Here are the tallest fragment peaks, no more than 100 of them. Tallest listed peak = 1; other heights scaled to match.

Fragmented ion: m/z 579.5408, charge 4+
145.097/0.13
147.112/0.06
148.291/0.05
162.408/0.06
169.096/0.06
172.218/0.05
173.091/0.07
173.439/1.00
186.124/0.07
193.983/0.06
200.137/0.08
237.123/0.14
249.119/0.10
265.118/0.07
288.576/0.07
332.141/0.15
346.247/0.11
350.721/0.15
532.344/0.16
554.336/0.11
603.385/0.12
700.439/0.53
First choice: ATYTM(+15.99)IFDHYEQVPASVAKK, 90%
Formula: C105H159N25O32S; Calculated monoisotopic mass: 2314.1304 Da; Error: +1.6 ppm; Cleavages seen: 6 of 19; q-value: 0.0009; Taxon: Clostridioides difficile; Precursor neutral mass: 2314.134 Da
Peak labels: [(145.097, "a2"), (147.112, "y1"), (173.091, "b2"), (346.247, "y3"), (350.721, "y7++"), (532.344, "y5"), (603.385, "y6"), (700.439, "y7")]

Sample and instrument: Organism of origin: Clostridioides difficile 630. Conditions of this sample: strain: 630; material: cell lysate; extract: RNA-bait pull-down eluate (streptavidin beads). Protease used: trypsin. Instrument and fragmentation method: Orbitrap Fusion, HCD.